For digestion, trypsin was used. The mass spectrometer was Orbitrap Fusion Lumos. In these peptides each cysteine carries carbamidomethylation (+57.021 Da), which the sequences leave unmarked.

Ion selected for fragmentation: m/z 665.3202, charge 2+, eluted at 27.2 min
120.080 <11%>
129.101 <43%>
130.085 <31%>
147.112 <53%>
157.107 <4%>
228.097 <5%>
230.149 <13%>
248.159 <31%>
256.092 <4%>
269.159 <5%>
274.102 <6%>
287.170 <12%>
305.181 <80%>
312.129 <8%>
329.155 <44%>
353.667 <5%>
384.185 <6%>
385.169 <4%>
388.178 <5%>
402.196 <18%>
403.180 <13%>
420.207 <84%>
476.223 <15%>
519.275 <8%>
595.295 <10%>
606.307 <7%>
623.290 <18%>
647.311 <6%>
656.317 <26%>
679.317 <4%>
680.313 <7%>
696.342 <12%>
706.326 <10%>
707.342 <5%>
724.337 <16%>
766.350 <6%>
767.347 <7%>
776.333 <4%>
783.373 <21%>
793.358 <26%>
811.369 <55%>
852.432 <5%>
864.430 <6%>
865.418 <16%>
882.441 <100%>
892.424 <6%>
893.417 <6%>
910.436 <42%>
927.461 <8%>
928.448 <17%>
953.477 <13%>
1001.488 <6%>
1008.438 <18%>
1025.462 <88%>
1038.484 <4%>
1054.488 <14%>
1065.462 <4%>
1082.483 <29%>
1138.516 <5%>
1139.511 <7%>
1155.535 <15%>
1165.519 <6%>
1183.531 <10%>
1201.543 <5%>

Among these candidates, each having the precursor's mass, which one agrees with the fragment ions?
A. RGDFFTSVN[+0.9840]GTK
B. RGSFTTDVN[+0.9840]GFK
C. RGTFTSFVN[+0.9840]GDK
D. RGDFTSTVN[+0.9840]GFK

A, sequence RGDFFTSVN[+0.9840]GTK. Matched b and y ion counts: 16 for A, 4 for B, 5 for C and 6 for D.

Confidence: near certain, 99%
Peak identities:
- 147.112: y1
- 248.159: y2
- 305.181: y3
- 420.207: y4
- 519.275: y5
- 606.307: y6
- 1001.488: y9
- 329.155: b3
- 476.223: b4
- 623.290: b5
- 724.337: b6
- 811.369: b7
- 910.436: b8
- 1025.462: b9
- 1082.483: b10
- 1183.531: b11
- 129.101: y1-H2O
- 130.085: y1-NH3
- 230.149: y2-H2O
- 287.170: y3-H2O
- 402.196: y4-H2O
- 403.180: y4-NH3
- 1155.535: y11-H2O
- 312.129: b3-NH3
- 706.326: b6-H2O
- 353.667: b6-H2O++
- 793.358: b7-H2O
- 892.424: b8-H2O
- 893.417: b8-NH3
- 1008.438: b9-NH3
- 1065.462: b10-NH3
- 1165.519: b11-H2O
- 595.295: a5
- 696.342: a6
- 783.373: a7
- 882.441: a8
- 1054.488: a10
- 656.317: p-H2O++
- 256.092: N[+0.9840]GT-H2O internal
- 274.102: N[+0.9840]GT internal
- 120.080: F immonium